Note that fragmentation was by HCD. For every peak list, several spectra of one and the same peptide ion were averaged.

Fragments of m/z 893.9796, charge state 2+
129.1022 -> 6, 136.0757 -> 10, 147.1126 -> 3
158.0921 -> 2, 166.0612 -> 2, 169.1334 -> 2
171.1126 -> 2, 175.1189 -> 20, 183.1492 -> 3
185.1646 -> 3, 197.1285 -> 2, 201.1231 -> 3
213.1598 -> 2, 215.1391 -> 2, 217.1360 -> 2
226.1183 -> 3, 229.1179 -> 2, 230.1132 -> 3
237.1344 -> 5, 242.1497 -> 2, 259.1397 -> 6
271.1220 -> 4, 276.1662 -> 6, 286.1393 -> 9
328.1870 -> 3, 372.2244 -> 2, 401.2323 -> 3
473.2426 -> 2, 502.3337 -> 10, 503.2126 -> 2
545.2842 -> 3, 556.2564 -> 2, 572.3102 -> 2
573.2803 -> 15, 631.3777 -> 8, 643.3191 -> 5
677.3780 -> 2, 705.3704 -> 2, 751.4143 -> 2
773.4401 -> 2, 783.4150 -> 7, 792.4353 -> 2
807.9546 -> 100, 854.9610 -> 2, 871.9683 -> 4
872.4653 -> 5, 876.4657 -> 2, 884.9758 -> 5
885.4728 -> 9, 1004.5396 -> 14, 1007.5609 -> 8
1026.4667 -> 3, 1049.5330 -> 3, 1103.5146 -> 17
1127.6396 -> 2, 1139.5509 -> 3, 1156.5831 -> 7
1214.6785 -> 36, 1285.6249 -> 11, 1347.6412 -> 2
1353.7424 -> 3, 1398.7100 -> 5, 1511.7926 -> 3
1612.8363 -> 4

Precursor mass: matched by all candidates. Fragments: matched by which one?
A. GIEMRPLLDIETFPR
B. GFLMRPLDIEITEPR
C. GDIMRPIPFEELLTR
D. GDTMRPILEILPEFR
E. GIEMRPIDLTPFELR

GDIMRPIPFEELLTR, choice C.

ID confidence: high, 99%
Ions assigned: 175.12 = y1, 276.17 = y2, 502.33 = y4, 631.38 = y5, 1004.54 = y8, 1214.68 = y10, 751.41 = y12++, 807.95 = y13++, 286.14 = b3, 573.28 = b5, 783.42 = b7, 1156.58 = b10, 1285.62 = b11, 643.32 = b11++, 1398.71 = b12, 1511.79 = b13, 1612.84 = b14, 158.09 = y1-NH3, 259.14 = y2-NH3, 372.22 = y3-NH3, 1353.74 = y11-NH3, 677.38 = y11-NH3++, 556.26 = b5-NH3, 1139.55 = b10-NH3, 545.28 = a5, 884.98 = p-H2O++, 885.47 = p-NH3++, 197.13 = int LT-H2O, 201.12 = int DI-CO, 215.14 = int LT, 229.12 = int DI, 401.23 = int IMR, 503.21 = int PFEE